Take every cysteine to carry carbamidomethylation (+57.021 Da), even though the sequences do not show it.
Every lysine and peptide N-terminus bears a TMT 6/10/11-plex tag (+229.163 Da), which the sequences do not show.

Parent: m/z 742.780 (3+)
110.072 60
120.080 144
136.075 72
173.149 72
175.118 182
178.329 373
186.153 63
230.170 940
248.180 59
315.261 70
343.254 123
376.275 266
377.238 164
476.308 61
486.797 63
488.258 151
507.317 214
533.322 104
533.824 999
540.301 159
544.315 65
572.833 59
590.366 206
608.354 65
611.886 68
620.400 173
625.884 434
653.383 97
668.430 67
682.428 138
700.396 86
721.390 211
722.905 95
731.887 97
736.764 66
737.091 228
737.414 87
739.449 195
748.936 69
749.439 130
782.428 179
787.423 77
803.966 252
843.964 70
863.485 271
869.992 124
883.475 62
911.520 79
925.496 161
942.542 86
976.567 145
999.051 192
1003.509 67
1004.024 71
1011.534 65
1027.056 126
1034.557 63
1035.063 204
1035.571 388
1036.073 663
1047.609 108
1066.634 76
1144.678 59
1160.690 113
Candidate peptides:
1) LHKNDIAINELMK	99%
Mods: only the fixed ones; Molecular formula: C91[13C]12H175N22[15N]3O26S; Backbone bonds with an ion: 10 of 12; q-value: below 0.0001; Source protein: 26S proteasome non-ATPase regulatory subunit 7 (PSMD7, P51665); Taxon: Homo sapiens
Labelled peaks: y1 376.275; y2 507.317; y3 620.400; y4 749.439; y5 863.485; y6 976.567; y7 1047.609; y8 1160.690; y12^2+ 942.542; b1 343.254; b4^2+ 476.308; b5 1066.634; b5^2+ 533.824; b6^2+ 590.366; b7^2+ 625.884; b8^2+ 682.428; b9^2+ 739.449; b10^2+ 803.966; a1 315.261; immonium H 110.072; intact tag 230.170

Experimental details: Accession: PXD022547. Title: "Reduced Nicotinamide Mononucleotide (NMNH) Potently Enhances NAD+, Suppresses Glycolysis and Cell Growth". Organism: Homo sapiens. The study tests whether reduced nicotinamide mononucleotide (NMNH) raises NAD+ and NADH more strongly than NMN and how it affects glycolysis, the TCA cycle and cell growth. Proteomics of human cultured cells treated with NMNH or control used TMT sixplex labelling, so each run holds a mix of conditions, apparently split into HPLC fractions. The sample: material: cultured cells. The proteins underwent trypsin digestion. Which instrument and fragmentation? Orbitrap Fusion Lumos and HCD.